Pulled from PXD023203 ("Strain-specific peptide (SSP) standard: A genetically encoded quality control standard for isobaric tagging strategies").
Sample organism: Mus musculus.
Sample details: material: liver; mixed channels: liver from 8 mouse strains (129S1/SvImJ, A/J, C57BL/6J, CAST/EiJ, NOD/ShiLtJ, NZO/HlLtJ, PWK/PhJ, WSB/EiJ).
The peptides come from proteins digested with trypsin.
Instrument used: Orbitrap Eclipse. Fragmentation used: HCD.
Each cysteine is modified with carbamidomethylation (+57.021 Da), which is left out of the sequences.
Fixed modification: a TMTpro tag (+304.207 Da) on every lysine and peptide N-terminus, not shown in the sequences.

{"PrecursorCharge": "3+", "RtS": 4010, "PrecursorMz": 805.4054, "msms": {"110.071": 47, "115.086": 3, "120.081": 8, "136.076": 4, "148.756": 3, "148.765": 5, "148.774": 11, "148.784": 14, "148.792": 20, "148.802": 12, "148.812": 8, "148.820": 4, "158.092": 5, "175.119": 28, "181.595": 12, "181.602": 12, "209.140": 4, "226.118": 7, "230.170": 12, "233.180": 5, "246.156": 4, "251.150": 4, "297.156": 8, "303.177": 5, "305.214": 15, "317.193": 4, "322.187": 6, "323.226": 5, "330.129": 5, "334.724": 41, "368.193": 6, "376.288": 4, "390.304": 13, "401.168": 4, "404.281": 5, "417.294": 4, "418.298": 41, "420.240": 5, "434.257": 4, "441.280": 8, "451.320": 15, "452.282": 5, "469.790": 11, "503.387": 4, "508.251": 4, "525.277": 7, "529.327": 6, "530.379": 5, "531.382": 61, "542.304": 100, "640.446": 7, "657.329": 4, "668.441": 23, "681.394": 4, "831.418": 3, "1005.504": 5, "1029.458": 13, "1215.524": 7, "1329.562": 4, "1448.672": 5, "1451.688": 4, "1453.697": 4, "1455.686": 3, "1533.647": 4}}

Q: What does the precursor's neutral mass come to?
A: Take the m/z, subtract 1.00728, multiply what remains by 3, and you get 2413.194 Da.

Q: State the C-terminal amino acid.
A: Arginine (R)

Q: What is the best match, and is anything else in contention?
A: ILHVNGFNGEGGEEDPQAAR (prob. 99%)

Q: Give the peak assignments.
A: 110.071 is imm(H) | 120.081 is imm(F) | 158.092 is y1-NH3 | 175.119 is y1 | 226.118 is internal PQ | 246.156 is y2 | 251.150 is internal LH | 297.156 is internal PQA | 305.214 is cleaved tag | 317.193 is y3 | 334.724 is b3^2+ | 368.193 is internal PQAA | 390.304 is a1 | 418.298 is b1 | 441.280 is b5^2+ | 469.790 is b6^2+ | 503.387 is a2 | 525.277 is y5-NH3 | 531.382 is b2 | 542.304 is y5 | 640.446 is a3 | 657.329 is y6 | 668.441 is b3 | 1029.458 is y10 | 1215.524 is y12 | 1329.562 is y13 | 1533.647 is y15